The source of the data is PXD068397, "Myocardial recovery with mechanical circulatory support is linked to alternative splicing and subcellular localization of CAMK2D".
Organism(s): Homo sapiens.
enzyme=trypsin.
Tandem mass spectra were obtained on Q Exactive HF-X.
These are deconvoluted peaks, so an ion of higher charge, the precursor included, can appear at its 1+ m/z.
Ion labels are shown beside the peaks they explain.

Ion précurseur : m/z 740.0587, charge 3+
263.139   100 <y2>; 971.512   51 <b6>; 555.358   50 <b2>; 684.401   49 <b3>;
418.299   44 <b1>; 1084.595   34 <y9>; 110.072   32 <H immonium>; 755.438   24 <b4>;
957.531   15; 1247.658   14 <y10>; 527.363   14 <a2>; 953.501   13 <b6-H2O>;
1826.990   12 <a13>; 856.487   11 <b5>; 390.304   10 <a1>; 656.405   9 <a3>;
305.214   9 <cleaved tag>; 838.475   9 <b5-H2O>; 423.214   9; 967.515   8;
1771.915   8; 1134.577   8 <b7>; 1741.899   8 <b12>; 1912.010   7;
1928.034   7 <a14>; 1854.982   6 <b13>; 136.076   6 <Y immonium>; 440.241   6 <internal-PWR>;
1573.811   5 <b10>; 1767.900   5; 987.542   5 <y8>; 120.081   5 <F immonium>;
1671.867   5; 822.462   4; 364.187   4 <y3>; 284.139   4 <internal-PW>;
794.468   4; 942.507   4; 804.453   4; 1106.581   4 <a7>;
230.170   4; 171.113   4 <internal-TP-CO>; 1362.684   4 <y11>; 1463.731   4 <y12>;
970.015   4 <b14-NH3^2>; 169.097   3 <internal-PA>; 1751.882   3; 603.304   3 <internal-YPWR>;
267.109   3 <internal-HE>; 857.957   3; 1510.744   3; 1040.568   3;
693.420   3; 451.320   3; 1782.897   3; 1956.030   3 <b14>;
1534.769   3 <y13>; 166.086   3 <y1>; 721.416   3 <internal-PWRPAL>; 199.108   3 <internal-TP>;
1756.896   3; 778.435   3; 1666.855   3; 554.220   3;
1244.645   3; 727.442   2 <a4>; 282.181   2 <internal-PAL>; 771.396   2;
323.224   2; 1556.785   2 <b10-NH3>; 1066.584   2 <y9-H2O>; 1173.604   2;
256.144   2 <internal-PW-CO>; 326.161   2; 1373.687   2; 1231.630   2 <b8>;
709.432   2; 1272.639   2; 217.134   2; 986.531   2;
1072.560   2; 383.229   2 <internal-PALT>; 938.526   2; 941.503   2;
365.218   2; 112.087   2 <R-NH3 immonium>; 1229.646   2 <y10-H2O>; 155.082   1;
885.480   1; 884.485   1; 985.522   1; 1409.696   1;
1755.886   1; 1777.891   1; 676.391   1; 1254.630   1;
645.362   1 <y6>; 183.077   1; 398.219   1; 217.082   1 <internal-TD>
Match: (tmtpro)-LHEATDYPWRPALTPF (confident)
Modified residues: a TMTpro tag on the N-terminus | Formula: C99[13C]7H153N23[15N]2O27 | Calculated monoisotopic mass: 2217.1543 Da | Backbone bonds with an ion: 13 of 15 | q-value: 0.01 | Protein: Laminin subunit gamma-1 (LAMC1, P11047) | Position in protein: 627-642 | Neutral mass: 2217.154 Da | Specificity: one end was not made by the enzyme | Order not fixed by the main ion series: W9-R10, P11-A12